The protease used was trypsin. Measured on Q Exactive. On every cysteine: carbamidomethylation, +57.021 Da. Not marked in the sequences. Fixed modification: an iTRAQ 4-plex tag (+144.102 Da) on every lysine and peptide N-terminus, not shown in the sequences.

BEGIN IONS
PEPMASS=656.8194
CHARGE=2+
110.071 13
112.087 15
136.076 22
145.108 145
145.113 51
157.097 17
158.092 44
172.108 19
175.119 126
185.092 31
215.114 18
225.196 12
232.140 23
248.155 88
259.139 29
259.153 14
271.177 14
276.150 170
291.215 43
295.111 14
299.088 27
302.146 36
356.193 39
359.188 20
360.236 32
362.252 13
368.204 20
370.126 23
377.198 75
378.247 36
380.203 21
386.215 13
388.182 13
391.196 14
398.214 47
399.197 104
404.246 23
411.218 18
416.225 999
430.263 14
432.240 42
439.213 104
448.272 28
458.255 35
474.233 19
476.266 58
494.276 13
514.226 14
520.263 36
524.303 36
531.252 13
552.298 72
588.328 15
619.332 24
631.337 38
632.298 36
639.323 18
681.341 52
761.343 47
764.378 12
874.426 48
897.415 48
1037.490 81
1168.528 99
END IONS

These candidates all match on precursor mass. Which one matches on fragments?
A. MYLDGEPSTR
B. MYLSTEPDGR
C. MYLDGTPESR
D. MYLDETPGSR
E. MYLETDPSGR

E, MYLETDPSGR. Matching b and y ions: 7 for A, 9 for B, 8 for C, 10 for D and 13 for E.

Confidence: 99%
Peak identities: 112.087: Imm-R-NH3; 136.076: Imm-Y; 145.108: cleaved tag; 157.097: int(PS-CO); 158.092: y1-NH3; 175.119: y1; 185.092: int(PS); 215.114: y2-NH3; 232.140: y2; 248.155: a1; 276.150: b1; 302.146: y3-NH3; 398.214: y4-H2O; 399.197: y4-NH3; 411.218: a2; 416.225: y4; 439.213: b2; 514.226: y5-NH3; 524.303: a3; 531.252: y5; 552.298: b3; 632.298: y6; 681.341: b4; 761.343: y7; 764.378: b5-H2O; 874.426: y8; 897.415: b6; 1037.490: y9